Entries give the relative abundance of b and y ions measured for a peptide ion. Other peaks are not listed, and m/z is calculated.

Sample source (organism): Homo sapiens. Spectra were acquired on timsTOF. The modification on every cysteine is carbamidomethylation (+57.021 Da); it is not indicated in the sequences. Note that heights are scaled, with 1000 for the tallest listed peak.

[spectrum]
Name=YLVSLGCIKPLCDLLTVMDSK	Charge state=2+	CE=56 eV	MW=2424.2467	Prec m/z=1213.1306
mass      Rel. Int. annotation
=============================
463.255   1000      b4
480.212   519       y4
579.281   338       y5
906.475   542       b8
906.496   466       y8
1034.570  549       b9

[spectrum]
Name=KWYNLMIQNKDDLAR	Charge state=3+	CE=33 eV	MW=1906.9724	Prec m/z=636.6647
mass      Rel. Int. annotation
=============================
359.240   631       y3
474.267   362       y4
478.245   289       b3
480.249   483       y8++
536.791   705       y9++
539.281   477       b8++
589.294   181       y5
592.288   235       b4
602.311   342       y10++
658.853   376       y11++
660.350   564       b10++
705.372   221       b5
715.875   161       y12++
717.389   805       y6
775.377   826       b12++
797.406   1000      y13++
831.432   436       y7
836.412   228       b6
890.446   322       y14++
949.496   423       b7
959.490   658       y8
1072.575  376       y9
1077.555  134       b8
1191.598  383       b9
1203.615  577       y10
1593.805  315       y13

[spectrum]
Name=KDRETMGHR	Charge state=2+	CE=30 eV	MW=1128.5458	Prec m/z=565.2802
mass      Rel. Int. annotation
=============================
400.230   489       b3
500.240   317       y4
601.287   1000      y5
730.330   158       y6
955.441   388       b8

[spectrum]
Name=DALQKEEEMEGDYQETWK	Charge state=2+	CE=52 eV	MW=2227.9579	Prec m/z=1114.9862
mass      Rel. Int. annotation
=============================
333.192   500       y2
434.240   1000      y3
556.309   764       b5
685.352   750       b6
814.394   667       b7
854.404   444       y6
943.437   458       b8
1026.453  528       y8
1375.568  292       b12